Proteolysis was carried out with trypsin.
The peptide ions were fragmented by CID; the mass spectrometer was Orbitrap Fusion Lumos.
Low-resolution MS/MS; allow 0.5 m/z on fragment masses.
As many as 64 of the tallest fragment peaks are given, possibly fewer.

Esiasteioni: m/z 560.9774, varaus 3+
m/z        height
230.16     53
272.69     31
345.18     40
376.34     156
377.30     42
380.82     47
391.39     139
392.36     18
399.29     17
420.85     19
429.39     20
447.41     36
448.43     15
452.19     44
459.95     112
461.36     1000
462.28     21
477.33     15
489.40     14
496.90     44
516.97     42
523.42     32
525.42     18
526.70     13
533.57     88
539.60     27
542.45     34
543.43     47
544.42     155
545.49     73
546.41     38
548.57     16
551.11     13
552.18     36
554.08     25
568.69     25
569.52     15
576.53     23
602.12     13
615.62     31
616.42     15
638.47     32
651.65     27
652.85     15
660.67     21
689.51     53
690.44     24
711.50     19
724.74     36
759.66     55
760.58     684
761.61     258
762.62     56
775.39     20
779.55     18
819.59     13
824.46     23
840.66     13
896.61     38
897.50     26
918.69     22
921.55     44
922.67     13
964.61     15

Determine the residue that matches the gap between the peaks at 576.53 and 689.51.
The step is 112.98; leucine or isoleucine (L/I) has residue mass 113.08 and matches it.

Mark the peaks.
{"376.34": "y1", "523.42": "y2", "638.47": "y3", "824.46": "y4", "921.55": "y5", "461.36": "y5 2+", "496.90": "y6 2+", "576.53": "b3", "689.51": "b4", "760.58": "b5", "380.82": "b5 2+", "544.42": "y7-H2O 2+", "377.30": "y1 isotope", "690.44": "b4 isotope", "761.61": "b5 isotope", "922.67": "y5 isotope"}

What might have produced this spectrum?
(tmt)-AQFLAPWDM(ox)K(tmt)
Match confidence: 0.99